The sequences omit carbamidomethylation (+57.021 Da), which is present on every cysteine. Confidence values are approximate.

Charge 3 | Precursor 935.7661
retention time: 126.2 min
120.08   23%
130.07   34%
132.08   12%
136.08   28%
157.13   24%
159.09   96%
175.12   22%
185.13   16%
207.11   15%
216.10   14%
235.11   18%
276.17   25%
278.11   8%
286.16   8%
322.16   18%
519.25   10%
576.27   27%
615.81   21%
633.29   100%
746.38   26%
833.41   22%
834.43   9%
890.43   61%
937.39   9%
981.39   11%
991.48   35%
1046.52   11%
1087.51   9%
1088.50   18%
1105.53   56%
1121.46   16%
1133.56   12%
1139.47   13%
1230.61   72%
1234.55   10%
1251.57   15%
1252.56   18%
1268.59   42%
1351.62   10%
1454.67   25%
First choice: AIFDM(ox)GSNEGTLVWYNTGSLGGGGETR [high]
Chemical formula: C120H181N33O43S
Calculated mass: 2804.2712 Da
Precursor error: +1.9 ppm
Explained intensity: 76%
Bonds covered: 16 of 26
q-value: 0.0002
Taxon: Chlorella vulgaris
Measured neutral mass: 2804.276 Da
Order not shown by the fragments: A1-I2, F3-E9, G10-T11, G23-E25
Assigned peaks:
633.29 → y7
159.09 → imm(W)
890.43 → y10
1105.53 → y12
1268.59 → y13
991.48 → y11
136.08 → imm(Y)
576.27 → y6
746.38 → y8
276.17 → y2
1454.67 → y14
157.13 → a2
120.08 → imm(F)
833.41 → y9
175.12 → y1
1252.56 → b12
1088.50 → y12-17
1121.46 → b11-18
185.13 → b2
1251.57 → y13-17
216.10 → int(NT)
1139.47 → b11
981.39 → b9
519.25 → y5
1351.62 → b13
1087.51 → y12-18
286.16 → int(VW)
278.11 → int(YN)

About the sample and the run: Sample source (organism): Chlorella vulgaris. Experimental condition: material: whole cells; treatment: spark discharge; extract: pellet; time: directly processed. The sample was digested using trypsin. Which instrument and fragmentation? Q Exactive and HCD.